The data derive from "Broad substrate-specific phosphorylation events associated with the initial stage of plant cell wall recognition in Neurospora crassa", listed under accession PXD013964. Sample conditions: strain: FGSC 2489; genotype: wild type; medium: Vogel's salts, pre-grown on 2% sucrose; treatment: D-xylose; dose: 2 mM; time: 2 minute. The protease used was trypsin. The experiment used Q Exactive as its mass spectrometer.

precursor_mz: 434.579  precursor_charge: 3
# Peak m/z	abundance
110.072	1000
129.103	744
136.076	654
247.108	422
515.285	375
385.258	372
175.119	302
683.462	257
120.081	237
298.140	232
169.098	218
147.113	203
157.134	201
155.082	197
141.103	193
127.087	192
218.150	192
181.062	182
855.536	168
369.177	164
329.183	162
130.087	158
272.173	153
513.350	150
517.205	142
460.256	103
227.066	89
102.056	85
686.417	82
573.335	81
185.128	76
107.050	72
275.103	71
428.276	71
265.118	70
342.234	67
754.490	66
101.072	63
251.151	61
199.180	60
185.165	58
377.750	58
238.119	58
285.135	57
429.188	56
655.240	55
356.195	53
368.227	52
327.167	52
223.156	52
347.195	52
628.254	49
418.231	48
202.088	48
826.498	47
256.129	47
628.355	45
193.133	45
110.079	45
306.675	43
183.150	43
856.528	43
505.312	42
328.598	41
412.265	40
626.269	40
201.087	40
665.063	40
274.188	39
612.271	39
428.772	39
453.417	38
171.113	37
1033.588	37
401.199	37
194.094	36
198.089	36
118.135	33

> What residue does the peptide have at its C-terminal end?
Arginine [R].

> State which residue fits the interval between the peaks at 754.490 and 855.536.
That is a gap of 101.046, so it matches threonine (T) (residue mass 101.048).

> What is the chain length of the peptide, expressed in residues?
Its length is 12 residues.

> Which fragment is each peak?
175.12: y1+ +R | 385.26: y3+ +PL | 193.13: y3++ | 513.35: y4+ +K | 683.46: y6+ +GI | 342.23: y6++ | 754.49: y7+ +A | 377.75: y7++ | 855.54: y8+ +T | 428.28: y8++ | 505.31: y10++ +GP | 368.23: y3-NH3+ | 275.10: b2-H2O+ | 102.06: a1+ | 265.12: a2+ | 238.12: int GPT-H2O | 256.13: int GPT | 327.17: int GPTA | 136.08: imm. Y

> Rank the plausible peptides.
EYGPTAGIKPLR
Reliability: 99%

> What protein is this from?
Aminotransferase (NCU03500, F5HES1), residues 123 to 134.

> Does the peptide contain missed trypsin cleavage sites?
Missed sites: 0.

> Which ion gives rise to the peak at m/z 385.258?
The m/z 385.258 peak is y3+, meaning the last 3 residues (PLR), charge 1+.

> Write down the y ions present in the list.
y1, y3, y4, y6, y7, y8 and y10.